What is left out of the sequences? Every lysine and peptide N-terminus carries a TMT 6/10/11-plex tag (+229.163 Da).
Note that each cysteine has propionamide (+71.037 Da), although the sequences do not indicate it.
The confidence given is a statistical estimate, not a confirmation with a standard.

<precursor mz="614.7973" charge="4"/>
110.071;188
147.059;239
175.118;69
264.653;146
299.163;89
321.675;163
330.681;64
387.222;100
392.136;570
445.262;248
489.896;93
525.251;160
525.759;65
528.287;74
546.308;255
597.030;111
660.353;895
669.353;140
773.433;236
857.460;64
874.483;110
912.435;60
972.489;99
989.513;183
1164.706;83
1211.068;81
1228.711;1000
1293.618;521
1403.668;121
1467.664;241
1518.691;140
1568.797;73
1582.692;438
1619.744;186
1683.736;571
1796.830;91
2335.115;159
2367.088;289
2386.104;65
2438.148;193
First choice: SQTNLTDCPFHDQPHLM[+15.9949]R - very strong
Mods: oxidation on M17; Formula: C101[13C]4H163N30[15N]O33S2; Cleavages seen: 11 of 17; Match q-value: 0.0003; Source protein: Cystatin-C (Cst3, P21460); Position in protein: 96-113; Organism: Mus musculus; Observed mass: 2455.160 Da; Order not shown by the fragments: S1-Q2, P9-F10, D12-Q13, P14-M17
Peaks accounted for: immonium H (110.071) | y1 (175.118) | b2 (445.262) | y11 3+ (489.896) | y8 2+ (525.251) | b3 (546.308) | b4 (660.353) | y5 (669.353) | b5 (773.433) | b6-NH3 (857.460) | b6 (874.483) | y7 (912.435) | b7-NH3 (972.489) | b7 (989.513) | y10 (1293.618) | y11-CH4SO (1403.668) | y11 (1467.664) | y12-CH4SO (1518.691) | y12 (1582.692) | y13-CH4SO (1619.744) | y13 (1683.736) | y14 (1796.830)

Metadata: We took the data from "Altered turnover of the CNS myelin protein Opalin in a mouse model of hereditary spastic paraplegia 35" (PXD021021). Source organism: Mus musculus. The sample: material: brain myelin; mixed conditions: wild type and FA2H knockout at 6, 13 and 17 months. The protein sample was treated with trypsin for digestion. Measured on LTQ Orbitrap Velos. Processing: isotope clusters collapsed and converted to charge 1; other peaks left as measured.